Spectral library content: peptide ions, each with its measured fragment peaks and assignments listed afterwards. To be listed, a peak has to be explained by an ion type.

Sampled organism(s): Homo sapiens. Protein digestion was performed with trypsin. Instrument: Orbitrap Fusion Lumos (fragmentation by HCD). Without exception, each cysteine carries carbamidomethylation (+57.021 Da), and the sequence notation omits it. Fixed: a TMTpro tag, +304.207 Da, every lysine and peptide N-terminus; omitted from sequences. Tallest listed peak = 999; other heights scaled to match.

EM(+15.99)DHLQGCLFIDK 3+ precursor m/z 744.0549
110.071, 226 imm. H; 346.118, 131 int(QGC); 417.193, 999 b4++;
451.320, 733 y1; 473.735, 232 b5++; 534.276, 205 int(CLFI);
537.764, 360 b6++; 566.275, 268 b7++; 566.347, 997 y2;
632.322, 277 b3-CH4SO; 646.290, 368 b8++; 679.431, 759 y3;
696.320, 316 b3; 702.832, 164 b9++; 769.379, 228 b4-CH4SO;
826.499, 758 y4; 833.378, 341 b4; 882.464, 129 b5-CH4SO;
939.583, 247 y5; 1156.634, 350 y7; 1284.691, 133 y8
Conf.: 99%

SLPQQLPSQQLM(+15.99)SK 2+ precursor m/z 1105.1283
305.214, 112 intact tag; 392.247, 423 b1; 451.320, 129 y1;
477.337, 130 a2; 487.321, 167 b2-H2O; 505.331, 873 b2;
538.351, 172 y2; 621.391, 172 y3-CH4SO; 730.439, 122 b4;
734.473, 122 y4-CH4SO; 830.505, 107 a5; 858.500, 465 b5;
971.584, 716 b6; 1174.674, 999 y8-CH4SO; 1238.672, 571 y8;
1287.756, 147 y9-CH4SO; 1640.938, 185 y12-CH4SO; 1704.926, 248 y12
Conf.: 98%